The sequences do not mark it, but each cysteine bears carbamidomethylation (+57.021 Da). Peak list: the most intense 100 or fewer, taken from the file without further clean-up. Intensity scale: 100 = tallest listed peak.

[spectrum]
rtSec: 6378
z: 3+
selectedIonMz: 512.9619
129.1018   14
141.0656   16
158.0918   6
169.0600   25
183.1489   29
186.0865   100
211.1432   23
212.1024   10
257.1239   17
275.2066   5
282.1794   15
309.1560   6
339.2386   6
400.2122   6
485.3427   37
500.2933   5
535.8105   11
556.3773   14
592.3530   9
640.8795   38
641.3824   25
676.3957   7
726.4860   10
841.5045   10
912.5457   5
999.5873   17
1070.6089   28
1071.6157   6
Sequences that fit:
- ANAPLASADGLAPLKK | 0.99
PTMs: none; Elemental formula: C68H117N19O21; Theoretical neutral mass: 1535.8671 Da; Explained intensity: 92%; Protein: ATP-dependent DEAD-box RNA helicase require for 50S ribosomal subunit biogenesis (srmB, Q88ED3); Location: 419-434; Organism: Pseudomonas putida; Precursor neutral mass: 1535.864 Da; Order not shown by the fragments: A1-N2, G10-L11, P13-L14
Interpreted peaks: 129.1018 y1-18 | 158.0918 a2 | 169.0600 b2-17 | 183.1489 internal PL-28 | 186.0865 b2 | 211.1432 internal PL | 257.1239 b3 | 275.2066 y2 | 282.1794 internal APL | 339.2386 internal PLK | 485.3427 y4 | 500.2933 y10^2 | 535.8105 y11^2 | 556.3773 y5 | 592.3530 y12^2 | 640.8795 y13^2 | 641.3824 y13^2 isotope | 676.3957 y14^2 | 726.4860 y7 | 841.5045 y8 | 912.5457 y9 | 999.5873 y10 | 1070.6089 y11 | 1071.6157 y11 isotope

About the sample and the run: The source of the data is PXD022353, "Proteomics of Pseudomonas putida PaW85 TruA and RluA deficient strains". The sample originates from Pseudomonas putida KT2440. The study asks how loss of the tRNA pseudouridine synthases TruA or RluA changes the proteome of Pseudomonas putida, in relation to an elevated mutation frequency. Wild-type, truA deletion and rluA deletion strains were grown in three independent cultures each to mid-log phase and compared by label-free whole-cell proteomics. Sample details: strain: PaW85 (KT2440 isogenic); material: whole cells; genotype: rluA deletion; medium: M9 glucose + casamino acids; time: mid-log phase. Peptides were generated by digestion with trypsin. MS used: LTQ Orbitrap XL.